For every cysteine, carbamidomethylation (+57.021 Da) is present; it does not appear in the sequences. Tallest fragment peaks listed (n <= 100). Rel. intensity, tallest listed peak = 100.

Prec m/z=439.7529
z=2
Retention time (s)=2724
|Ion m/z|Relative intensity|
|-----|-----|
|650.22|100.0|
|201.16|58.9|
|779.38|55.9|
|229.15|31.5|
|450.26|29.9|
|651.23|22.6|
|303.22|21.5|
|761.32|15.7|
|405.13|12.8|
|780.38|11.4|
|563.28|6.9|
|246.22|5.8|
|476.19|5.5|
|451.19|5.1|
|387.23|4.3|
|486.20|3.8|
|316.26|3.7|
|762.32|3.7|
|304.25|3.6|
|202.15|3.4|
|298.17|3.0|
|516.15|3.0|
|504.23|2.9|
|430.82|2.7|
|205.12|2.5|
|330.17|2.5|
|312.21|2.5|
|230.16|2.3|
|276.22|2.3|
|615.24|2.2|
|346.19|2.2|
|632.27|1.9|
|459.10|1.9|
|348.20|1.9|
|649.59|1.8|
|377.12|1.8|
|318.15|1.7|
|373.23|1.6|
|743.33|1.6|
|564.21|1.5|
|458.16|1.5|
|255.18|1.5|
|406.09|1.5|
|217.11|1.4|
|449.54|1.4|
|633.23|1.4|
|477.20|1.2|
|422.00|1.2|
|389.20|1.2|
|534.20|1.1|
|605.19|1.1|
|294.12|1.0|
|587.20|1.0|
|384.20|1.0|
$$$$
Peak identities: 246.22 y2 | 303.22 y3 | 450.26 y4 | 563.28 y5 | 650.22 y6 | 779.38 y7 | 229.15 b2 | 316.26 b3 | 298.17 b3-H2O | 615.24 b6-H2O | 201.16 a2 | 430.82 precursor-H2O²⁺ | 451.19 y4 13C | 564.21 y5 13C | 651.23 y6 13C | 780.38 y7 13C
Sequence: VESIFGVK (0.99)
Backbone bonds with an ion: 6 of 7 | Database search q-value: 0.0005 | Measured neutral mass: 877.491 Da | Peptide ends: one end was not made by the enzyme | Order not shown by the fragments: V7-K8

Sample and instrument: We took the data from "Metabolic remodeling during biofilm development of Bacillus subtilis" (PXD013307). Sample species: Bacillus subtilis subsp. subtilis NCIB 3610 = ATCC 6051 = DSM 10. Experimental condition: strain: NCIB 3610; material: pellicle biofilm cells; time: 32 h. Enzymatic digestion was performed using trypsin. Ion dissociation was performed by HCD. Low-resolution MS/MS; allow 0.5 m/z on fragment masses.